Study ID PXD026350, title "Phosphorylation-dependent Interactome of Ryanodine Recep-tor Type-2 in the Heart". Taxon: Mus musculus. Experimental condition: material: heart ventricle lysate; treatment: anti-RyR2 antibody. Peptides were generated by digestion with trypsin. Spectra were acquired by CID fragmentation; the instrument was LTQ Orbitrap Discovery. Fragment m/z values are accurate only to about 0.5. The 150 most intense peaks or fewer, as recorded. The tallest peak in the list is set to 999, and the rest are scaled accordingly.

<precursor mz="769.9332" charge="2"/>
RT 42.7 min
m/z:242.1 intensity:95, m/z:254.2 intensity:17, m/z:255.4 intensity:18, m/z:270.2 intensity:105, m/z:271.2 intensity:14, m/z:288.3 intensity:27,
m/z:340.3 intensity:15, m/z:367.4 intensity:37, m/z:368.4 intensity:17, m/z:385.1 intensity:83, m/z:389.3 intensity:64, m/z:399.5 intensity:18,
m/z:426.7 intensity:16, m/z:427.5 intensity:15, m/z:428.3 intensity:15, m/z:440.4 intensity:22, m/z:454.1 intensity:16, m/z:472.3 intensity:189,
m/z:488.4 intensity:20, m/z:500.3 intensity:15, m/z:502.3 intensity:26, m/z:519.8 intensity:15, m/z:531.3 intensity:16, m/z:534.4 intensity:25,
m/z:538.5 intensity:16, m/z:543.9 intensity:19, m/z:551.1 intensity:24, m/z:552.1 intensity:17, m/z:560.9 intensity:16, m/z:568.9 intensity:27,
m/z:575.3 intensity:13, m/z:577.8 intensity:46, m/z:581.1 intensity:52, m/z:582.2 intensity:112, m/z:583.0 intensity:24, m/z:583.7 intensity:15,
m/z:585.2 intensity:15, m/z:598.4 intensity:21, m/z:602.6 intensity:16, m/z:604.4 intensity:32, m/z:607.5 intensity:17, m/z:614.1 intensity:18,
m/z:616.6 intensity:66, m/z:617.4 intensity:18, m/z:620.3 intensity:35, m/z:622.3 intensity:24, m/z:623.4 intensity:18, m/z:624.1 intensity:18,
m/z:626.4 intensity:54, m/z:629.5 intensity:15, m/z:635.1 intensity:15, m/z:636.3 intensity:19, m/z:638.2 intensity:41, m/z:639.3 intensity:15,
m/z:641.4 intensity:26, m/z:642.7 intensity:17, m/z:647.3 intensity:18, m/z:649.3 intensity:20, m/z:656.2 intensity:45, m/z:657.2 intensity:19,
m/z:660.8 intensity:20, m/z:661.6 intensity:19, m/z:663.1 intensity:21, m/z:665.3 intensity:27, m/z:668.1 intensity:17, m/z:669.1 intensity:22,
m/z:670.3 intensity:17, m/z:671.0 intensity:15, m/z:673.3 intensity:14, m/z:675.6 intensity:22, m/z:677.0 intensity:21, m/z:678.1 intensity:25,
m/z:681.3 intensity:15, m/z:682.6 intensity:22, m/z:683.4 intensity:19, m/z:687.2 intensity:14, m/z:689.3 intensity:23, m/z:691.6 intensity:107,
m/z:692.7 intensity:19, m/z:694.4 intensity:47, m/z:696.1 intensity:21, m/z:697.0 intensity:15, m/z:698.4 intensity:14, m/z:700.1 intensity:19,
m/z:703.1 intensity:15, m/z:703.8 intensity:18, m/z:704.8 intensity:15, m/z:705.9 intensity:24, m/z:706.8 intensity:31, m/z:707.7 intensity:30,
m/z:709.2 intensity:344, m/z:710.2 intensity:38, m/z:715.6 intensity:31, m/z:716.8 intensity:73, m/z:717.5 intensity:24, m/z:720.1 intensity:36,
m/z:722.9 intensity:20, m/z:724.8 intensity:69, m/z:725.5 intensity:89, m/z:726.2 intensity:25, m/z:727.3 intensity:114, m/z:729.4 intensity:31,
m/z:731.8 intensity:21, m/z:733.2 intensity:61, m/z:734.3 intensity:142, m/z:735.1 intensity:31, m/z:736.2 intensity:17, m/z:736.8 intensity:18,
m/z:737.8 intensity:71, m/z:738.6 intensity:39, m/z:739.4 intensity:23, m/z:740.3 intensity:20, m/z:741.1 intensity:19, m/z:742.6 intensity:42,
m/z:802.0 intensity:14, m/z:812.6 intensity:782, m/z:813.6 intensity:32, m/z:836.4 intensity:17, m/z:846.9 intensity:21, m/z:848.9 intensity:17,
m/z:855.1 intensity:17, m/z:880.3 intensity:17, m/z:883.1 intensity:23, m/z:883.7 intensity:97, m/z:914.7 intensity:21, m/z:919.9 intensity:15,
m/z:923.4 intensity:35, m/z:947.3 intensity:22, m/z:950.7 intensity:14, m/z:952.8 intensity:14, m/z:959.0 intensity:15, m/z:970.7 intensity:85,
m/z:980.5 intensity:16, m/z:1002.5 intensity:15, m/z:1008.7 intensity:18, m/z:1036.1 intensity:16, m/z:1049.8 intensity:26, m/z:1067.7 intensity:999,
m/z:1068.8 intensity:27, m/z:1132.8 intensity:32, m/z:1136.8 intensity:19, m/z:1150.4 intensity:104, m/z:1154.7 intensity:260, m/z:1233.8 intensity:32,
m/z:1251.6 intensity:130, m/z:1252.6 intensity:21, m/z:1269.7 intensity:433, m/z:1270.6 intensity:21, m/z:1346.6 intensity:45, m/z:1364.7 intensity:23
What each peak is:
y2+ 288.3
y3+ 389.3
y4+ 502.3
y5+ 616.6
y6+ 715.6
y7+ 812.6
y8+ 883.7
y9+ 970.7
y10+ 1067.7
y11+ 1154.7
y12+ 1269.7
b2+ 270.2
b3+ 385.1
b4+ 472.3
b7+ 727.3
b9+ 923.4
b11+ 1150.4
b12+ 1251.6
y5-H2O+ 598.4
b3-H2O+ 367.4
b6-H2O+ 638.2
b7-H2O+ 709.2
b11-H2O+ 1132.8
b12-H2O+ 1233.8
a2+ 242.1
y5+ isotope 617.4
b6-H2O+ isotope 639.3
b7-H2O+ isotope 710.2
y7+ isotope 813.6
y10+ isotope 1068.8
y12+ isotope 1270.6
Peptide: [Carbamidomethyl]-VLDSPSAPVNLTIR
Conf.: likely, 65%
Could also be: something else - unlikely, 35%
Observed mass: 1537.852 Da